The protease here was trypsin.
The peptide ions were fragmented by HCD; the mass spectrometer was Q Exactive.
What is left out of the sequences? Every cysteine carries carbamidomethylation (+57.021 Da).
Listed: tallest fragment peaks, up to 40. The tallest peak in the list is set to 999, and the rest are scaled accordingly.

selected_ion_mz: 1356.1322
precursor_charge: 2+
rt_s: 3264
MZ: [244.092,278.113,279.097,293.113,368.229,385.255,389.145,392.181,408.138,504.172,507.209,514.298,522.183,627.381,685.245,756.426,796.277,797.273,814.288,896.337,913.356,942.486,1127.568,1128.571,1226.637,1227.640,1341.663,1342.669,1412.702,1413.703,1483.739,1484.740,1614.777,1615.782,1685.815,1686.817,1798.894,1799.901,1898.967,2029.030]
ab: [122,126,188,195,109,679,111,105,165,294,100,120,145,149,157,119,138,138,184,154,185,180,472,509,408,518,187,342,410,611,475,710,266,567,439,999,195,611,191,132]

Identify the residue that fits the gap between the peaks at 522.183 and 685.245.
Measured gap 163.062 versus residue mass 163.063: a match to tyrosine (Y).

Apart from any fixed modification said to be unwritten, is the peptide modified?
No modifications to list.

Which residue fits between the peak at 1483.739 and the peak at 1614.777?
Gap: 131.038 | Match: methionine (M) | Residue mass: 131.040

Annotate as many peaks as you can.
b2 = 244.092, NY internal = 278.113, YD internal = 279.097, YE internal = 293.113, y3-NH3 = 368.229, y3 = 385.255, b3-H2O = 389.145, YEV internal = 392.181, DYE internal = 408.138, b4-H2O = 504.172, DYEV internal = 507.209, y4 = 514.298, b4 = 522.183, y5 = 627.381, b5 = 685.245, y6 = 756.426, b6-H2O = 796.277, b6-H2O M+1 = 797.273, b6 = 814.288, b7-NH3 = 896.337, b7 = 913.356, y8 = 942.486, y10 = 1127.568, y10 M+1 = 1128.571, y11 = 1226.637, y11 M+1 = 1227.640, y12 = 1341.663, y13 = 1412.702, y13 M+1 = 1413.703, y14 = 1483.739, y14 M+1 = 1484.740, y15 = 1614.777, y16 = 1685.815, y17 = 1798.894

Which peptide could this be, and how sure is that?
ENYDYEVIAMAADVGQGEELEPLR
Conf.: 99%

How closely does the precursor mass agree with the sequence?
The calculated m/z equals 1356.1289; accordingly, the error equals +2.4 ppm.

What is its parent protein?
Argininosuccinate synthase (argG, A3DBU1, Acetivibrio thermocellus), residues 26 to 49.

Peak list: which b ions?
b2, b4, b5, b6 and b7.

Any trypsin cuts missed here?
Missed sites: 0.